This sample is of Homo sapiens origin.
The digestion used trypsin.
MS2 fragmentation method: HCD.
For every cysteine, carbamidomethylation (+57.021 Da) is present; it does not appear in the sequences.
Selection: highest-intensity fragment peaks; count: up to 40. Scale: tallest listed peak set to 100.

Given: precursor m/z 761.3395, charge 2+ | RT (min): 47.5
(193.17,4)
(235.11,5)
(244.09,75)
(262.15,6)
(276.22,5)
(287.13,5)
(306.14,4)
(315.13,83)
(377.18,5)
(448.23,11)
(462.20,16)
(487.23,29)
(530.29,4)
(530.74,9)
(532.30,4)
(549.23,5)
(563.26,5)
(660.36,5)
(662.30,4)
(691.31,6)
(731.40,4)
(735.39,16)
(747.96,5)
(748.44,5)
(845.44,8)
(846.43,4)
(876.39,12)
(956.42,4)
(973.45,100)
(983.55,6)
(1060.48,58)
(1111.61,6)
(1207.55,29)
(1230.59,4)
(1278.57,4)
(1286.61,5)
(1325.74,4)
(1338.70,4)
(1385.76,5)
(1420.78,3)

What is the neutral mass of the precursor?
M = (m/z − 1.00728) × 2 = 1520.664 Da.

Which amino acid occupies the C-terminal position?
Arginine (R).

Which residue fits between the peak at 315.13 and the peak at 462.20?
The separation is 147.07, consistent with phenylalanine (F) at residue mass 147.07.

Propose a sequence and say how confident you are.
{"[Carbamyl]-EAAFSPGQQDWSR": "99%"}

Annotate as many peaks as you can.
int FS at 235.11 | b2 at 244.09 | y2 at 262.15 | a3 at 287.13 | int AFS at 306.14 | b3 at 315.13 | int AAFS at 377.18 | y3 at 448.23 | b4 at 462.20 | y8²⁺ at 487.23 | y9²⁺ at 530.74 | b5 at 549.23 | y4 at 563.26 | y5 at 691.31 | y7 at 876.39 | y8-NH3 at 956.42 | y8 at 973.45 | y9 at 1060.48 | y10 at 1207.55 | y11 at 1278.57

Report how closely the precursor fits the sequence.
Expected m/z 761.3395; deviation 0.0 ppm.